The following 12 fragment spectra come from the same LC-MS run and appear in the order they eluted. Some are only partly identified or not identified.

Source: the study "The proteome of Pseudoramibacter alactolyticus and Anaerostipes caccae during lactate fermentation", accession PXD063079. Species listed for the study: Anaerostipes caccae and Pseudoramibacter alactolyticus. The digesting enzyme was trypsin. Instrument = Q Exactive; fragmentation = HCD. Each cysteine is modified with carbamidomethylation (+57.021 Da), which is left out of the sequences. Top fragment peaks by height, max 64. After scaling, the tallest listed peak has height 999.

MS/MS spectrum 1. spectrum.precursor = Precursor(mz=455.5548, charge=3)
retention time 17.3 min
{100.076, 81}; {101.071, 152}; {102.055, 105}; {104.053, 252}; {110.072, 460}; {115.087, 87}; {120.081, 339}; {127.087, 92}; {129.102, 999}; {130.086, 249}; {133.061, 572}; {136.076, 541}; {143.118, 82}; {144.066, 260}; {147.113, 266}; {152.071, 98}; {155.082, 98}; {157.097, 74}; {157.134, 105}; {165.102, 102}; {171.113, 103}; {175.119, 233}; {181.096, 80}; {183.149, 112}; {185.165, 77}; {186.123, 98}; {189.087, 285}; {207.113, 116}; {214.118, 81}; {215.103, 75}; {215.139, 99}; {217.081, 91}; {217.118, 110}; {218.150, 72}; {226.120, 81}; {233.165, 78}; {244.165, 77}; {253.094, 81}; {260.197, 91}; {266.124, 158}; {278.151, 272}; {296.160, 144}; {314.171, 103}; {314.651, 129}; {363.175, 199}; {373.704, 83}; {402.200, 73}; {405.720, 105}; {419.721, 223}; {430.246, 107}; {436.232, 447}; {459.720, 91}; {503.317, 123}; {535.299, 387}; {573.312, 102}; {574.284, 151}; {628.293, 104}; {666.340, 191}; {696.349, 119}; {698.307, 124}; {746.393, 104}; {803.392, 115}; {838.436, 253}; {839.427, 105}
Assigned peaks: y1 (175.12), y3 (436.23), y4 (535.30), y5 (666.34), y6 (803.39), y6^2+ (402.20), y7^2+ (459.72), y9^2+ (574.28), b2 (217.08), b6 (698.31), b4-NH3^2+ (215.10), a2 (189.09), M immonium (104.05), H immonium (110.07), F immonium (120.08)
Best candidate: DTTKDHMVFNR as its M+1 isotope
Certainty: 99%
Alternative assignments: nothing close
Modifications: none | Elemental formula: C57H90N18O19S | Intensity explained: 30% | Neutral mass: 1363.643 Da (M+1 peak) | Stretches of unproven order: D1-T2, T3-K4, F9-N10

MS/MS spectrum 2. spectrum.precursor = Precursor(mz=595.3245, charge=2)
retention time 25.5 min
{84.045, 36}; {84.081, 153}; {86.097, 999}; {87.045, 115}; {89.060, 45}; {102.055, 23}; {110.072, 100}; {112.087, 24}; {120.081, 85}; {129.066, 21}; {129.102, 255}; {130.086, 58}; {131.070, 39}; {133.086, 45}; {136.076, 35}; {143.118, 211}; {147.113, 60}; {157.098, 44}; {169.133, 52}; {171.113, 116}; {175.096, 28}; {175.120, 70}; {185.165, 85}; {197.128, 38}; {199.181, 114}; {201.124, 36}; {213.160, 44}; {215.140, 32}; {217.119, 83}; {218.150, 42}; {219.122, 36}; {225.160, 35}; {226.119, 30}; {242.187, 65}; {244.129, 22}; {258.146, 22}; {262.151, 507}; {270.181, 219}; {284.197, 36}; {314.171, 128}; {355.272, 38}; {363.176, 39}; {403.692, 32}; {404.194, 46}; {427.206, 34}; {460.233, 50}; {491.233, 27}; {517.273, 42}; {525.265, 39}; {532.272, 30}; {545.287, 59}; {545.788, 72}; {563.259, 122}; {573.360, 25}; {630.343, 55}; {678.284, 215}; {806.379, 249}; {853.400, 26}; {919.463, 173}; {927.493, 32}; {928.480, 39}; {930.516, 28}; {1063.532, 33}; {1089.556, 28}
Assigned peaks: y1 (175.12), y2 (262.15), y4 (563.26), y5 (678.28), y6 (806.38), y6^2+ (403.69), y7 (919.46), y7^2+ (460.23), y9^2+ (545.29), b2 (157.10), b3 (270.18), b8 (927.49), a2 (129.10), a3 (242.19), int(GI-CO) (143.12), int(GI) (171.11), int(KD) (244.13), int(GII) (284.20), int(IIK) (355.27), K-NH3 immonium (84.08), L/I immonium (86.10), R-NH3 immonium (112.09), y6^2+ 13C (404.19), y9^2+ 13C (545.79)
Best candidate: VGIIKDWDSR as its M+1 isotope
Certainty: 99%
Alternative assignments: nothing close
Modifications: none | Elemental formula: C53H85N15O16 | Intensity explained: 67% | Neutral mass: 1188.634 Da (M+1 peak) | Stretches of unproven order: W7-D8

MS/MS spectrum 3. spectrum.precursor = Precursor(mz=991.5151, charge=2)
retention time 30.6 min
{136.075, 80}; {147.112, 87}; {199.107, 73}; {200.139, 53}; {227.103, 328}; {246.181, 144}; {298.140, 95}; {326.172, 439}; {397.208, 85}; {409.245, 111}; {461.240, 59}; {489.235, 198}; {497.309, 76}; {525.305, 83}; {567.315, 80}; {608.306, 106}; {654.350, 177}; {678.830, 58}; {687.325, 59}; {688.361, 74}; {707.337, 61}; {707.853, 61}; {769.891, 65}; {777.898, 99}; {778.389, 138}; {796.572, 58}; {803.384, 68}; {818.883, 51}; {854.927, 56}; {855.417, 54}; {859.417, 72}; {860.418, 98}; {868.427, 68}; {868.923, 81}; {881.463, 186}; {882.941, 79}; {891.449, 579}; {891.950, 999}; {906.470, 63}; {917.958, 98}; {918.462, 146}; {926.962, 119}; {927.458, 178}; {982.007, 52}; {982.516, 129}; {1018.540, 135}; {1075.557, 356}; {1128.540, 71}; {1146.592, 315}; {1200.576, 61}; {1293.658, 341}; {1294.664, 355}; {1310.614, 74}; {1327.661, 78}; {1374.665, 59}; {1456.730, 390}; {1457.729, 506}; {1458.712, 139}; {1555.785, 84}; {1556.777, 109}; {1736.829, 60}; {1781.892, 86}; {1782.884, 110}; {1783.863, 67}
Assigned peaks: y1 (147.11), y2 (246.18), y3 (409.25), y5 (567.32), y6 (654.35), y8 (881.46), y9 (1018.54), y10 (1075.56), y11 (1146.59), y12 (1293.66), y13 (1456.73), y14 (1555.79), y14^2+ (778.39), y16 (1781.89), y16^2+ (891.45), y17^2+ (926.96), b2 (200.14), b5 (525.31), b6 (688.36), b8 (906.47), b12 (1327.66), b13^2+ (707.85), b16^2+ (868.43), b17^2+ (917.96), y14-NH3^2+ (769.89), y16-NH3^2+ (882.94), y17-NH3^2+ (918.46), b15-H2O^2+ (777.90), b16-H2O^2+ (859.42), a5 (497.31), p-H2O^2+ (982.01), p-NH3^2+ (982.52), int(PE-CO) (199.11), int(PE) (227.10), int(APE) (298.14), int(PEV) (326.17), int(APEV) (397.21), int(PEVY) (489.24), int(PEVYFA) (707.34), Y immonium (136.08), b16^2+ 13C (868.92), y16^2+ 13C (891.95), y17^2+ 13C (927.46), y12 13C (1294.66), y13 13C (1457.73), y14 13C (1556.78), y16 13C (1782.88)
Best candidate: KAPEVYFAGHNISGTYVK as its M+1 isotope
Certainty: 99%
Alternative assignments: nothing close
Modifications: none | Elemental formula: C92H137N23O26 | Intensity explained: 87% | Neutral mass: 1981.016 Da (M+1 peak) | Stretches of unproven order: P3-E4, N11-I12, G14-T15

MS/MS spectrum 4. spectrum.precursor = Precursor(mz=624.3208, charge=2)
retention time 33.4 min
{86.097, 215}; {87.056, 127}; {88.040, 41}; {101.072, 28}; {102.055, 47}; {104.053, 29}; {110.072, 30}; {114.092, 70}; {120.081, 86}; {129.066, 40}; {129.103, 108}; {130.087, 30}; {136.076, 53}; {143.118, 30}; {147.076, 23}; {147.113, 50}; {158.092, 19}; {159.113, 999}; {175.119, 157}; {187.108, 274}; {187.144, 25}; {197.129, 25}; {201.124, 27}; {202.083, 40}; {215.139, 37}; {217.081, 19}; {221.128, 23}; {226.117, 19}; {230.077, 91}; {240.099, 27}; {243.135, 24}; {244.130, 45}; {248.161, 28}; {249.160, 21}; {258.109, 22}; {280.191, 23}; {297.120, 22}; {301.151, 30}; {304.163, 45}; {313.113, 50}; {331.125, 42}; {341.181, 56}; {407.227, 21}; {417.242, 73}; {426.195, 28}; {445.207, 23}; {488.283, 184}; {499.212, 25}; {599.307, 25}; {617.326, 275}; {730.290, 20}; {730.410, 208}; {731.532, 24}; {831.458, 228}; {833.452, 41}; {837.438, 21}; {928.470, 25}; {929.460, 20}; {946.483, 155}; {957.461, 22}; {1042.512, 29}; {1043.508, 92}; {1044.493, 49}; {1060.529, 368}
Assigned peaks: y1 (175.12), y2 (304.16), y3 (417.24), y4 (488.28), y5 (617.33), y6 (730.41), y7 (831.46), y8 (946.48), y9 (1060.53), b2 (187.11), b3 (301.15), y1-NH3 (158.09), y7-H2O^2+ (407.23), y8-H2O (928.47), y8-NH3 (929.46), y9-H2O (1042.51), y9-NH3 (1043.51), b5-H2O (499.21), a2 (159.11), int(TL-CO) (187.14), int(TL-H2O) (197.13), int(ND-CO) (202.08), int(TL) (215.14), int(DT) (217.08), int(ND) (230.08), int(LE) (243.14), int(NDT-H2O) (313.11), int(NDT) (331.13), L/I immonium (86.10), N immonium (87.06), D immonium (88.04), E immonium (102.06)
Best candidate: SVNDTLEALER as its M+1 isotope
Certainty: 99%
Alternative assignments: nothing close
Modifications: none | Elemental formula: C51H87N15O21 | Intensity explained: 78% | Neutral mass: 1246.627 Da (M+1 peak) | Stretches of unproven order: S1-V2

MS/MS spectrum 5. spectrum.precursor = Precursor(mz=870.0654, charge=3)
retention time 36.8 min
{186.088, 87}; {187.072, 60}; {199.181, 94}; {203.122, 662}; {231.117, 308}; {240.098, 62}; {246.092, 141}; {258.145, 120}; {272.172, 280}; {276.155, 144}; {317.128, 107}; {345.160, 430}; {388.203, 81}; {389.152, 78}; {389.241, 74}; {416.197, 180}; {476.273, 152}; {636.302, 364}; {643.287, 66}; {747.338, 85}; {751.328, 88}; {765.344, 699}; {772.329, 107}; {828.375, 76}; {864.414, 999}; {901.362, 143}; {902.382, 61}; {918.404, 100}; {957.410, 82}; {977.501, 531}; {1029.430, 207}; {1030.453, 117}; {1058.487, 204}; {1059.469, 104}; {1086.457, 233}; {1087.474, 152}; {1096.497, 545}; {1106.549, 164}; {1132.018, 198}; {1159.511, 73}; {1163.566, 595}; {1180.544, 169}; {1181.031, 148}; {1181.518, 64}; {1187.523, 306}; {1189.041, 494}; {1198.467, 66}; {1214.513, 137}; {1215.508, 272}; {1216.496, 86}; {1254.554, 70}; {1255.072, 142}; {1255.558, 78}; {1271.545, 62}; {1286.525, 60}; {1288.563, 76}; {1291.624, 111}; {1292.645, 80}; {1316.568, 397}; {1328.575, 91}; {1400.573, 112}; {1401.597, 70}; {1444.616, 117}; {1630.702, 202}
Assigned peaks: y2 (276.16), y3 (389.24), y4 (476.27), y5 (636.30), y6 (765.34), y7 (864.41), y8 (977.50), y9 (1106.55), y10 (1163.57), y11 (1291.62), y18^2+ (1096.50), y19^2+ (1132.02), y20^2+ (1189.04), y21^2+ (1254.55), b2 (231.12), b3 (345.16), b4 (416.20), b9 (1058.49), b10 (1187.52), b11 (1316.57), b12 (1444.62), b13^2+ (751.33), b14 (1630.70), y2-H2O (258.15), y6-H2O (747.34), a2 (203.12), a4 (388.20), a11 (1288.56), int(NA) (186.09), int(GE) (187.07), int(MN) (246.09), int(MNA) (317.13), int(VEC) (389.15), int(PERME) (643.29), int(PERMEE) (772.33)
Best candidate: VMNAPERMEEEQGEIVECSIEK as its M+1 isotope
Certainty: 99%
Alternative assignments: nothing close
Modifications: only the fixed ones | Elemental formula: C106H175N29O41S3 | Intensity explained: 73% | Neutral mass: 2607.174 Da (M+1 peak) | Stretches of unproven order: P5-E9, E21-K22

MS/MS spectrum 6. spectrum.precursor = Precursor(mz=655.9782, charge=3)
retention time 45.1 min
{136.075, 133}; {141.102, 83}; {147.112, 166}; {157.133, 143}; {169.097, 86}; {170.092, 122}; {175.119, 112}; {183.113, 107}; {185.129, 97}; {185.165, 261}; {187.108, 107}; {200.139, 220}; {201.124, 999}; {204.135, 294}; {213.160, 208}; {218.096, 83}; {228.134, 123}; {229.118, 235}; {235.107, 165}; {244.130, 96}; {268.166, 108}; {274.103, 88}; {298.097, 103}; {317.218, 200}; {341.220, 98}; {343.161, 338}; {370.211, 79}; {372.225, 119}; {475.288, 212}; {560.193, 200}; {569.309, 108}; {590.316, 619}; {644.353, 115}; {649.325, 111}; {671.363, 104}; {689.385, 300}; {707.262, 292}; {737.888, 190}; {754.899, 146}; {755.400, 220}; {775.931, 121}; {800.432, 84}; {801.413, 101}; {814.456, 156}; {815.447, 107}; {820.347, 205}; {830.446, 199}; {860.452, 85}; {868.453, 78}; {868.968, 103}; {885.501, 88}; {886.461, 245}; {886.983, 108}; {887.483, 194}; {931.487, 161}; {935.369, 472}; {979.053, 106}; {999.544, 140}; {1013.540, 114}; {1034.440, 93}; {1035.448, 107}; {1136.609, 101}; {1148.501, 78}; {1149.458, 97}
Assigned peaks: y1 (147.11), y2 (204.14), y3 (317.22), y5 (475.29), y6 (590.32), y7 (689.39), y9 (931.49), b4 (560.19), b5 (707.26), b6 (820.35), b7 (935.37), b8 (1034.44), y2-NH3 (187.11), y4-NH3^2+ (201.12), a2 (235.11), int(QV-CO) (200.14), int(QV) (228.13), int(ID) (229.12), int(DGT) (274.10), int(CH) (298.10), int(QVD) (343.16), b8 13C (1035.45)
Best candidate: DFCHFIDVNQVDGTIGK as its M+1 isotope
Certainty: 99%
Alternative assignments: nothing close
Modifications: only the fixed ones | Elemental formula: C86H129N23O28S | Intensity explained: 52% | Neutral mass: 1964.913 Da (M+1 peak) | Stretches of unproven order: D1-H4, N9-Q10, G13-T14

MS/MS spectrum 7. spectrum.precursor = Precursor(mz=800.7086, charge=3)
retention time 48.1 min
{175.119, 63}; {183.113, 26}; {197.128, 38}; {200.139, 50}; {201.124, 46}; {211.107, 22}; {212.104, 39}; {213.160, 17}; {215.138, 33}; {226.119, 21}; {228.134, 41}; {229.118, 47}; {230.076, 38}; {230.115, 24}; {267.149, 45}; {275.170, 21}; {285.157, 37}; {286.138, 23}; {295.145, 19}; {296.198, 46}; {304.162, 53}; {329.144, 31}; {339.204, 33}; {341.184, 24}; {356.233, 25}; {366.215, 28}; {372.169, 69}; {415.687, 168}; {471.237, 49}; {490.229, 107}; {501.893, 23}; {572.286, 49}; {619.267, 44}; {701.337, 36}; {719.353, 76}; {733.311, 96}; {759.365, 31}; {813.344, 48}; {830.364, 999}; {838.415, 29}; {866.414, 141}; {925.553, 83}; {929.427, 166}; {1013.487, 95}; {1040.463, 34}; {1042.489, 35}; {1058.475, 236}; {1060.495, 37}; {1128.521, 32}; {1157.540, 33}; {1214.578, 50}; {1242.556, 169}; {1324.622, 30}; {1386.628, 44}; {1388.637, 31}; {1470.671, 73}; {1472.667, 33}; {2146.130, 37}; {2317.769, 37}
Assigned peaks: y1 (175.12), y2 (304.16), y4 (490.23), y5 (619.27), y6 (733.31), y7 (830.36), y7^2+ (415.69), y8 (929.43), y9 (1058.48), y10 (1157.54), y11 (1214.58), y13 (1386.63), b3 (372.17), b4 (471.24), b5 (572.29), b6 (719.35), b7 (866.41), b8 (1013.49), b9 (1128.52), b11 (1242.56), b13 (1470.67), y7-NH3 (813.34), y9-H2O (1040.46), b6-H2O (701.34), b12-NH3 (1324.62), int(VT-H2O) (183.11), int(VP) (197.13), int(VT) (201.12), int(VE-H2O) (211.11), int(PN) (212.10), int(VE) (229.12), int(N(+0.98)GG) (230.08), int(FF-CO) (267.15), int(GVE) (286.14), int(FF) (295.15), int(N(+0.98)GGV) (329.14)
Best candidate: YAHVTFFFN(+0.98)GGVEVPNEGEER as its M+1 isotope
Certainty: 90%
Alternative assignments: nothing close
Modifications: deamidation on N9 | Elemental formula: C109H151N27O35 | Intensity explained: 81% | Neutral mass: 2399.104 Da (M+1 peak) | Stretches of unproven order: Y1-H3, G18-E19

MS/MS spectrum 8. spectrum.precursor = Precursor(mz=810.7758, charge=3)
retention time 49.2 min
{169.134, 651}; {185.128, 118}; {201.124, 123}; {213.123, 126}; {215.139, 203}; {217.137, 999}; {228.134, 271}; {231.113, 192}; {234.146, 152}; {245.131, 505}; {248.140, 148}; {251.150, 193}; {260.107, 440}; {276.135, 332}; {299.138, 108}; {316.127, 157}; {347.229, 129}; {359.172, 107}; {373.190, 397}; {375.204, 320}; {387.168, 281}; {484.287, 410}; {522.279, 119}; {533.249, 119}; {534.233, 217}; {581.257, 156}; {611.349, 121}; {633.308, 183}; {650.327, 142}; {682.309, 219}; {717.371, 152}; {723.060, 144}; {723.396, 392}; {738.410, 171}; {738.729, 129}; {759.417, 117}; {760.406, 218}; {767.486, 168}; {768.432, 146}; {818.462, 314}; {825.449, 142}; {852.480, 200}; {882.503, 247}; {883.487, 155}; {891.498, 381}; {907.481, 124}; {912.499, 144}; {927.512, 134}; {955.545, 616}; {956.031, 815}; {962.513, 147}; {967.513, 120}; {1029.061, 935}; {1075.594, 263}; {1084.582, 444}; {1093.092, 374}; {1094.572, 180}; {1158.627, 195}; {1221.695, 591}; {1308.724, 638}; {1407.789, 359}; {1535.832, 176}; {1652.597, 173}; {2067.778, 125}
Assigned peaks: y2 (234.15), y3 (347.23), y4 (484.29), y7 (767.49), y8 (882.50), y11 (1221.70), y11^2+ (611.35), y12 (1308.72), y13 (1407.79), y14 (1535.83), y14^2+ (768.43), y16^2+ (891.50), y19^2+ (1029.06), y20^2+ (1093.09), b2 (245.13), b3 (373.19), y14-H2O^2+ (759.42), y20-NH3^2+ (1084.58), a2 (217.14), int(IS) (201.12), int(VQ) (228.13), int(QF-CO) (248.14), int(IH) (251.15), int(MQ) (260.11), int(QF) (276.14), int(FVQ) (375.20)
Best candidate: IMQFGAFVQVSPNKDGLIHISK as its M+1 isotope
Certainty: 99%
Alternative assignments: nothing close
Modifications: none | Elemental formula: C111H177N29O30S | Intensity explained: 53% | Neutral mass: 2429.306 Da (M+1 peak) | Stretches of unproven order: I1-M2, F4-A6, F7-V8, P12-K14, G16-I18, S21-K22

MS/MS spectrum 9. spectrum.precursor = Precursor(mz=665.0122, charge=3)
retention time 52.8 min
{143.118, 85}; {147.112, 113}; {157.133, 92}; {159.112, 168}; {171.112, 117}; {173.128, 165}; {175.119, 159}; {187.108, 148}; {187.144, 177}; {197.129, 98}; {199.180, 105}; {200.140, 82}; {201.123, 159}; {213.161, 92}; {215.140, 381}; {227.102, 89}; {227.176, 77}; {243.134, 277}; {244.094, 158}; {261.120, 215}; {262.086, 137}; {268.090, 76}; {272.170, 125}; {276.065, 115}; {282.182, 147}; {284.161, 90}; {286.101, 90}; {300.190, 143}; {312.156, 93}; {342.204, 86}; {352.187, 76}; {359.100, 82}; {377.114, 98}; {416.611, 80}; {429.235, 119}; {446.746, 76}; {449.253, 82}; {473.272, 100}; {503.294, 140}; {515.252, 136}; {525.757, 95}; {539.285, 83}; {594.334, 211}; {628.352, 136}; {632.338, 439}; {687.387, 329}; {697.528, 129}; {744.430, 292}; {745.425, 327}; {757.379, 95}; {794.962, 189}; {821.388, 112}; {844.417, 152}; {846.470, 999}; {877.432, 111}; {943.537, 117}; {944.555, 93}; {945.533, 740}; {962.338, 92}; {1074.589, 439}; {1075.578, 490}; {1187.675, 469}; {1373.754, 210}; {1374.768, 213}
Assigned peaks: y1 (175.12), y4 (503.29), y5 (632.34), y6 (745.43), y7 (846.47), y8 (945.53), y8^2+ (473.27), y9 (1074.59), y10 (1187.68), y10^2+ (594.33), y12 (1373.75), y12^2+ (687.39), b3 (244.09), int(SV-CO) (159.11), int(IS-CO) (173.13), int(SV) (187.11), int(TI-CO) (187.14), int(TI-H2O) (197.13), int(AK) (200.14), int(IS) (201.12), int(VL) (213.16), int(TI) (215.14), int(LE) (243.13), int(CT) (262.09), int(DC) (276.07), int(ISV-H2O) (282.18), int(ISV) (300.19), int(VLE) (342.20), int(DCT-H2O) (359.10), int(DCT) (377.11), int(SVLE) (429.24), y12 13C (1374.77)
Best candidate: GADCTISVLEVTLEEAKR as its M+2 isotope
Certainty: 99%
Alternative assignments: nothing close
Modifications: only the fixed ones | Elemental formula: C83H143N23O31S | Intensity explained: 66% | Neutral mass: 1992.015 Da (M+2 peak) | Stretches of unproven order: G1-D3, C4-I6, S7-V8, E15-K17

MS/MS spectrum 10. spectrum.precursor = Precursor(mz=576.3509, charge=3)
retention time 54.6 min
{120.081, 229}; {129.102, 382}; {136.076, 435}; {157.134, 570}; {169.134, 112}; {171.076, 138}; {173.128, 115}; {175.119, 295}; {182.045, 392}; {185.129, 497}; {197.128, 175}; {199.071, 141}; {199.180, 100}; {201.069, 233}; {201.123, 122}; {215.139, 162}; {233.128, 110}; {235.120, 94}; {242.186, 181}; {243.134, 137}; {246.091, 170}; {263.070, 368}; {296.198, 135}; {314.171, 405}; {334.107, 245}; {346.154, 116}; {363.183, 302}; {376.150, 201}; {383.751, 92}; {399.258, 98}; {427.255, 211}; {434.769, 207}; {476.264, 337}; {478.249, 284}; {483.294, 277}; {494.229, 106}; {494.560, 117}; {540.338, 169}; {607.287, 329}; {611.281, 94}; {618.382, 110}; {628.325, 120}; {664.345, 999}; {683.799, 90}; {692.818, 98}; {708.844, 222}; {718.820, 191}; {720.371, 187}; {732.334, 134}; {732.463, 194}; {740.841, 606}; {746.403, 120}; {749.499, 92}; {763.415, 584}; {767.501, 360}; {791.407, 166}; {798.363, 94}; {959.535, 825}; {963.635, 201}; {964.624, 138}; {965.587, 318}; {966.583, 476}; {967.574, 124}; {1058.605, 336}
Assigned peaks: y1 (175.12), y3 (363.18), y4 (476.26), y6 (664.35), y7 (763.42), y9 (959.54), y10 (1058.61), b2 (185.13), b3 (314.17), b4 (427.26), b5 (540.34), b7 (767.50), b9 (963.64), y3-NH3 (346.15), b7-H2O (749.50), a2 (157.13), a4 (399.26), int(VP-CO) (169.13), int(VP) (197.13), int(TI) (215.14), int(LK) (242.19), int(EI) (243.13), int(VPV) (296.20)
Best candidate: LAEILKVPVVSTIMGR as its M+1 isotope
Certainty: 99%
Alternative assignments: nothing close
Modifications: none | Elemental formula: C78H140N20O21S | Intensity explained: 47% | Neutral mass: 1726.031 Da (M+1 peak) | Stretches of unproven order: L1-A2, P8-V9, S11-T12, M14-G15

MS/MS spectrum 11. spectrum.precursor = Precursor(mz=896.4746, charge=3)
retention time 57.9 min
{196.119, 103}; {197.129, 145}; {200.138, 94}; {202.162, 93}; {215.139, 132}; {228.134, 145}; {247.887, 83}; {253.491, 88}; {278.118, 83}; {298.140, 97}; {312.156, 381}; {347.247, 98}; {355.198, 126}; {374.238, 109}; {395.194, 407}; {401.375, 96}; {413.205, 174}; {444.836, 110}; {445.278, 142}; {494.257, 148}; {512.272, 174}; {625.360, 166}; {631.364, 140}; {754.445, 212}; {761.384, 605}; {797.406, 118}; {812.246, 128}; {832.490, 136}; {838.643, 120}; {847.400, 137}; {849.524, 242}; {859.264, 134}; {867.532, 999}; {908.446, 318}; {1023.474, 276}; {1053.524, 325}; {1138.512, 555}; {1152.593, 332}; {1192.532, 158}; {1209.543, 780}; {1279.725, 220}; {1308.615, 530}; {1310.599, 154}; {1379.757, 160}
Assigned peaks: y3 (374.24), y4 (445.28), y7 (761.38), y8 (908.45), y9 (1023.47), y10 (1138.51), y11 (1209.54), y12 (1308.62), b7 (754.45), b8 (867.53), b12 (1279.73), y11-NH3 (1192.53), b3-NH3 (298.14), b8-H2O (849.52), b12-H2O^2+ (631.36), int(PV) (197.13), int(NL-CO) (200.14), int(NL) (228.13), int(PVD) (312.16), int(PVDT) (413.21), int(PVDTV) (512.27)
Best candidate: EKGVNLLIPVDTVVADDFSNDANIK as its M+1 isotope
Certainty: 90%
Alternative assignments: nothing close
Modifications: none | Elemental formula: C118H192N30O41 | Intensity explained: 65% | Neutral mass: 2686.402 Da (M+1 peak) | Stretches of unproven order: E1-L7, P9-T12, S19-D21, N23-K25

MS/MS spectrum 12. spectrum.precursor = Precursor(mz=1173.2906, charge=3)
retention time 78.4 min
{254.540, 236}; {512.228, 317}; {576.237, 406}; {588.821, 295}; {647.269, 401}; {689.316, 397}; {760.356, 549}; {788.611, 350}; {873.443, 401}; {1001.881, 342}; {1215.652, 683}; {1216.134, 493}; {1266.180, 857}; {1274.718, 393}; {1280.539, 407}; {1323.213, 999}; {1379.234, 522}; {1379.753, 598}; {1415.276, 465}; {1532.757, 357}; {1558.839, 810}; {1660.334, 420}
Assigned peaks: y14 (1558.84), y23^2+ (1215.65), y24^2+ (1266.18), y26^2+ (1379.23), b5 (576.24), b6 (689.32), b7 (760.36), b8 (873.44)
Best candidate: AM(+15.99)LEDIAILTGGTVISEEVGLDLKETTIDQLGR as its M+1 isotope
Certainty: 60%
Alternative assignments: nothing close
Neutral mass: 3516.850 Da (M+1 peak)